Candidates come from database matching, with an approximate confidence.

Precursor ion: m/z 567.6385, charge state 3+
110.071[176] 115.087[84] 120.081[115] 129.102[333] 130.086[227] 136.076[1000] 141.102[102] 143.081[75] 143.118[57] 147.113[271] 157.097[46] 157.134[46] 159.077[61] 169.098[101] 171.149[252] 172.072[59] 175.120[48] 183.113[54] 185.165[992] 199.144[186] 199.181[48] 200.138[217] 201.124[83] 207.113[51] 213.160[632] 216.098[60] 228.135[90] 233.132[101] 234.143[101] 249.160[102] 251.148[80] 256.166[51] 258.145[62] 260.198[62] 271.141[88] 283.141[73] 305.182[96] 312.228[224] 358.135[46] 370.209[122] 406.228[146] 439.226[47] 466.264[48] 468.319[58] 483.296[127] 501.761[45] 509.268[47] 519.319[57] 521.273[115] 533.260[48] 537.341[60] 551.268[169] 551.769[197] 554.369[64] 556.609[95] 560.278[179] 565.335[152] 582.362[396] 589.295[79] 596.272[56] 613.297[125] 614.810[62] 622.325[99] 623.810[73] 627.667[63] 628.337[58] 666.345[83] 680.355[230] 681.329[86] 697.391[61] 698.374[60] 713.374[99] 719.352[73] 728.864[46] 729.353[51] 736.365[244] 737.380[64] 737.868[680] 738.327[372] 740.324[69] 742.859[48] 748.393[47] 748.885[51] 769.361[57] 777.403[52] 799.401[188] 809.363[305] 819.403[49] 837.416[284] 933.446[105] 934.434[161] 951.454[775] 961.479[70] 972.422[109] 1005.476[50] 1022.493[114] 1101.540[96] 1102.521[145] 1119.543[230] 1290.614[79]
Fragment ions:
mz,ion
147.11,y(1)+
234.14,y(2)+
305.18,y(3)+
406.23,y(4)+
519.32,y(5)+
622.33,y(6)+
736.37,y(7)+
837.42,y(8)+
951.45,y(9)+
1022.49,y(10)+
1119.54,y(11)+
560.28,y(11)++
1290.61,y(13)+
213.16,b(2)+
312.23,b(3)+
468.32,b(5)+
582.36,b(6)+
129.10,y(1)-H2O+
130.09,y(1)-NH3+
819.40,y(8)-H2O+
933.45,y(9)-H2O+
934.43,y(9)-NH3+
1005.48,y(10)-NH3+
1101.54,y(11)-H2O+
1102.52,y(11)-NH3+
551.27,y(11)-H2O++
551.77,y(11)-NH3++
565.34,b(6)-NH3+
185.17,a(2)+
554.37,a(6)+
141.10,int(PA-CO)
157.10,int(VG)
159.08,int(AS)
169.10,int(PA)
171.15,int(VV-CO)
172.07,int(GN)
199.14,int(VV)
216.10,int(NT)
256.17,int(VVG)
271.14,int(VGN)
283.14,int(NPA)
370.21,int(VVGN)
Interpretation: VIVVGNPANTNCLTASK (confidence 0.99)
Modifications: none | Chemical formula: C72H125N21O24S | Matched intensity: 54% | Bonds covered: 15 of 16 | Measured neutral mass: 1699.894 Da

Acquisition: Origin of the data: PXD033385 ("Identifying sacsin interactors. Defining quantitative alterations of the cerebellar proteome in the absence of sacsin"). The study covers Homo sapiens and Mus musculus. The proteins were cleaved with trypsin. Precursors were fragmented using HCD.